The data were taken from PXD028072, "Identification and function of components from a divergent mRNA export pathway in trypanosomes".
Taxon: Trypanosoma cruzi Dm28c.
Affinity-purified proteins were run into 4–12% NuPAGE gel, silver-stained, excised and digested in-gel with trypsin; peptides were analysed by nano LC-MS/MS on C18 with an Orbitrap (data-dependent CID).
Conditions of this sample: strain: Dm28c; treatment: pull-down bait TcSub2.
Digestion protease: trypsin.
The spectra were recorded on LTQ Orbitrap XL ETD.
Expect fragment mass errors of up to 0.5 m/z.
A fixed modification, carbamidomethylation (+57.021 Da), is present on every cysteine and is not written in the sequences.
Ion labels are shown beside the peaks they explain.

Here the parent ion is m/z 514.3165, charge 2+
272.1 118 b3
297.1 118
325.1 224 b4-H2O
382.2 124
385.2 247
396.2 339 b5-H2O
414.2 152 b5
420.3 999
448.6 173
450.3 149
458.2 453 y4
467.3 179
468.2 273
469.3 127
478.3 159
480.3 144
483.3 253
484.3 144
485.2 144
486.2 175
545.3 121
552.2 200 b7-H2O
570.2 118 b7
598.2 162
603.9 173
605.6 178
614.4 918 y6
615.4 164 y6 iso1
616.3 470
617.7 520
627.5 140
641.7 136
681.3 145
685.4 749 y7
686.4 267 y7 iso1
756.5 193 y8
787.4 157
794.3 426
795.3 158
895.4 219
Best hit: LGTAAVGGLLR (prob. 0.98)
Modifications: none
Monoisotopic mass: 1026.6186 Da
Mass error: -0.1 ppm
Share of listed intensity explained: 38%
Bond coverage: 4 of 10
Protein match: Thiolase protein-like protein (TCDM_04889, V5BK66)
Taxon: Trypanosoma cruzi
Precursor neutral mass: 1026.618 Da